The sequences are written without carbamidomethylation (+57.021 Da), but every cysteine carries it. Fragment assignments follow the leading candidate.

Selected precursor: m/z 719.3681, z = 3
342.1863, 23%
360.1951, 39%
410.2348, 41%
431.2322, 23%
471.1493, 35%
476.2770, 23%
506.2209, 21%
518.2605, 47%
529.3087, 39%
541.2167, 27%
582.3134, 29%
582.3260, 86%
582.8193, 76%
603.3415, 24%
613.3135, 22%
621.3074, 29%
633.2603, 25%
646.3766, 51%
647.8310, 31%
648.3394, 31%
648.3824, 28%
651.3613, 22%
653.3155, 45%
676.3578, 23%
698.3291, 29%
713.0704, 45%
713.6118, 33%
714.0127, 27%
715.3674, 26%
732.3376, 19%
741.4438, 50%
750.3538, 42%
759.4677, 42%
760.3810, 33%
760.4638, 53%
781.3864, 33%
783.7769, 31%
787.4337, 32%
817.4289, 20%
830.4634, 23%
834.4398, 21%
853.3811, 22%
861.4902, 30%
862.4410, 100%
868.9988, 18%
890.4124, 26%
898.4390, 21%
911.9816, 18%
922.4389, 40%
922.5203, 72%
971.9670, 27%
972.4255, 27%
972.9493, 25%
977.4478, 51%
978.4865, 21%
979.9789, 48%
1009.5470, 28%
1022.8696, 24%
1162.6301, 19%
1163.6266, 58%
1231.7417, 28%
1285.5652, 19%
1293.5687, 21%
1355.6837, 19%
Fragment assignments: 476.2770 (y4) | 518.2605 (internal PGSYI) | 582.3134 (y11^2+) | 646.3766 (y6) | 647.8310 (y12^2+) | 698.3291 (b7-NH3) | 715.3674 (b7) | 741.4438 (y7-H2O) | 759.4677 (y7) | 834.4398 (a8) | 862.4410 (b8) | 898.4390 (y17-NH3^2+) | 922.5203 (y8) | 1009.5470 (y9) | 1163.6266 (y11)
Top candidate: TEINLSGFMPGSYIVAVETK
Assignment confidence: 0.90
Precursor mass error: -2.1 ppm | Intensity explained: 29% | Protein: T9SS C-terminal target domain-containing protein (D1632_17685, A0A3M7L5X6) | Residues: 248-267 | Species: Chryseobacterium nematophagum | Order not fixed by the main ion series: T1-G7, P10-G11, V15-A16, V17-K20

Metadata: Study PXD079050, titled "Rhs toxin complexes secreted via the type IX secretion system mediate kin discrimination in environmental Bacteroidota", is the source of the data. Species: Chryseobacterium nematophagum. Sample details: material: culture supernatant (secreted proteins); genotype: wild type; time: overnight culture; extract: TCA precipitation. For digestion, trypsin was used. MS used: timsTOF HT.